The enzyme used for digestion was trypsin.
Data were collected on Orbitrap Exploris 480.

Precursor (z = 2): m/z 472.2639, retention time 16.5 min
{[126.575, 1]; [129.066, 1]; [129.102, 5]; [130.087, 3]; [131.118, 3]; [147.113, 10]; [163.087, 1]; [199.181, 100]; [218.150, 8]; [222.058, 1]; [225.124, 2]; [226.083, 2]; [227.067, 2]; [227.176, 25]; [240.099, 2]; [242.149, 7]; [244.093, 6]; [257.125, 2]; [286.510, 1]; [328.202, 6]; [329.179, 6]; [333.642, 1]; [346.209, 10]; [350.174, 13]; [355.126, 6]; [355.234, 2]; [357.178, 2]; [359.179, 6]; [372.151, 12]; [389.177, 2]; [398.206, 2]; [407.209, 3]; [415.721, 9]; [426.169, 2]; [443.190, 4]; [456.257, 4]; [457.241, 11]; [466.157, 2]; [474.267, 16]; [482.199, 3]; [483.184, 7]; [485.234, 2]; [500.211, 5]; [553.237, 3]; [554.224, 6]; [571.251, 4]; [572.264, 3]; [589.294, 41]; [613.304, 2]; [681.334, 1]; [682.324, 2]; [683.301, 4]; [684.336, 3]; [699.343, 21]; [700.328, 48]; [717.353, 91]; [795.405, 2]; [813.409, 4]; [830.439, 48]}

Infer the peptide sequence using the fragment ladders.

Precursor m/z 472.2639, charge 2+, neutral mass 942.513 Da.

The y-ion series, read from the C-terminus, with a start of 19.018 (water plus a proton):
y1 147.113: +128.095 = K
y2 218.150: +71.037 = A
y3 346.209: +128.059 = Q
y4 474.267: +128.058 = Q
y5 589.294: +115.027 = D
y6 717.353: +128.059 = Q
y7 830.439: +113.086 = L/I
Step from the final y ion to the whole peptide (MH+): 113.08 = L/I

b series | from N-terminus | start H+ (1.007):
b2 227.176: +226.169 = a gap consistent with L/I + L/I
b3 355.234: +128.058 = Q

The matched peptide reads ILQDQQAK and has a calculated mass of 942.513 Da. Telling L from I takes more than these masses.

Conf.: confident
Fragment annotation:
* 129.102 = y1-18
* 130.087 = y1-17
* 147.113 = y1
* 199.181 = a2
* 218.150 = y2
* 227.176 = b2
* 242.149 = LQ internal
* 244.093 = QD internal
* 257.125 = QQ internal
* 329.179 = y3-17
* 346.209 = y3
* 350.174 = y6-18^2
* 355.234 = b3
* 357.178 = LQD internal
* 359.179 = y6^2
* 372.151 = QDQ internal
* 407.209 = y7-17^2
* 415.721 = y7^2
* 443.190 = DQQA internal
* 456.257 = y4-18
* 457.241 = y4-17
* 474.267 = y4
* 485.234 = LQDQ internal
* 500.211 = QDQQ internal
* 572.264 = y5-17
* 589.294 = y5
* 699.343 = y6-18
* 700.328 = y6-17
* 717.353 = y6
* 813.409 = y7-17
* 830.439 = y7